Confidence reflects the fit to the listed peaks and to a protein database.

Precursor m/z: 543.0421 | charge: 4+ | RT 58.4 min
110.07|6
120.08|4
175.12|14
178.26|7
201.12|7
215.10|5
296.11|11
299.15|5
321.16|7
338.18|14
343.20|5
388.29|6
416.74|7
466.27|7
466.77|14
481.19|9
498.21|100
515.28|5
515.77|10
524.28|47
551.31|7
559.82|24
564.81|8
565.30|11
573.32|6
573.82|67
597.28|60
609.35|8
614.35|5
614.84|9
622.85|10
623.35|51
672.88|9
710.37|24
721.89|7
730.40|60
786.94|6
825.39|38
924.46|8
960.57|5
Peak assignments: 175.12 is y1; 338.18 is y2; 498.21 is y3; 597.28 is y4; 299.15 is y4(2+); 710.37 is y5; 825.39 is y6; 924.46 is y7; 466.77 is b5(2+); 524.28 is b6(2+); 573.82 is b7(2+); 623.35 is b8(2+); 672.88 is b9(2+); 730.40 is b10(2+); 786.94 is b11(2+); 321.16 is y2-NH3; 481.19 is y3-NH3; 515.28 is b6-H2O(2+); 515.77 is b6-NH3(2+); 564.81 is b7-H2O(2+); 565.30 is b7-NH3(2+); 614.35 is b8-H2O(2+); 614.84 is b8-NH3(2+); 721.89 is b10-NH3(2+); 215.10 is internal DV; 110.07 is imm(H); 120.08 is imm(F)
Sequence: NTFHK(+304.21)DVVVDLVC(+57.02)YR (99%)
Mods: a TMTpro tag on K5 and carbamidomethylation on C13
Monoisotopic mass: 2168.1373 Da
Error: +0.9 ppm
Matched intensity: 85%
Bonds covered: 10 of 14
Source protein: 2-oxoglutarate dehydrogenase complex component E1 (Ogdh, Q60597)
Protein positions: 495-509
Organism: Mus musculus
Precursor neutral mass: 2168.139 Da
Order not fixed by the main ion series: N1-K5

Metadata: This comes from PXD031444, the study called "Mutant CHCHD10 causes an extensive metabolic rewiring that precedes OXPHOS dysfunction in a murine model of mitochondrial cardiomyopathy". The analysed material came from Mus musculus. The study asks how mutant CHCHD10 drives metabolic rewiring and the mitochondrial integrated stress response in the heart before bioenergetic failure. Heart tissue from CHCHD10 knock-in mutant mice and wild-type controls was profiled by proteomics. Experimental condition: material: heart. The digestion used trypsin. MS2 spectra: HCD, acquired on Orbitrap Fusion Lumos.